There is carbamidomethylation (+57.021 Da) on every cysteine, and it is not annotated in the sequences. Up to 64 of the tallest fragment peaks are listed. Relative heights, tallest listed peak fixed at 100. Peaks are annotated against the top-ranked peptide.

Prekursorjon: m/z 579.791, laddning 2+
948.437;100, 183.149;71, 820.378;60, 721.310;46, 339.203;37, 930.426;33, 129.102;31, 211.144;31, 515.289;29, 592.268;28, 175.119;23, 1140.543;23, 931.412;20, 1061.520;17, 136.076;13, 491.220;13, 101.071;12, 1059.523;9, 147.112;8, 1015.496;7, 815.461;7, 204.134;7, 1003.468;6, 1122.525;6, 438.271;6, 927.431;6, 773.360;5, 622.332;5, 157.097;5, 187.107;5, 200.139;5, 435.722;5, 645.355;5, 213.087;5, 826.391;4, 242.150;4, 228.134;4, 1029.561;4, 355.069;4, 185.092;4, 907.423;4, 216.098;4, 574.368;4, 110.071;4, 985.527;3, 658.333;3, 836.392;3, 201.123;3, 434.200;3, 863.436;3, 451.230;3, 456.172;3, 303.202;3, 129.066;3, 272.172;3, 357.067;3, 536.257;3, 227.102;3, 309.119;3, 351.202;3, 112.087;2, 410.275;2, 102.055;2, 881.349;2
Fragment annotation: 101.071 Q immonium | 102.055 E immonium | 112.087 R-NH3 immonium | 175.119 y1 | 183.149 a2 | 200.139 internal QV-CO | 211.144 b2 | 228.134 internal QV | 242.150 internal IQ | 339.203 b3 | 410.275 a4 | 434.200 y4 | 438.271 b4 | 491.220 y5 | 592.268 y6 | 721.310 y7 | 820.378 y8 | 930.426 y9-H2O | 931.412 y9-NH3 | 948.437 y9 | 1061.520 y10
Best match: PIQVETGSGDR - 99%
Molecular formula: C47H79N15O19; Intensity explained: 66%; Cleavages seen: 8 of 10; Measured neutral mass: 1157.567 Da; Stretches of unproven order: S8-D10

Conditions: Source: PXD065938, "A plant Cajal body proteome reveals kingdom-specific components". Source species: Nicotiana benthamiana. Sample details: material: leaf nuclear fractions and isolated Cajal bodies; extract: fluorescence-activated sorted nuclei and particles, crosslink reversed; method: label-free, Orbitrap Exploris 480, top20 HCD; pooled peak list. Digest: trypsin. Where isotope peaks gave a fragment's charge, it was converted to its singly charged m/z.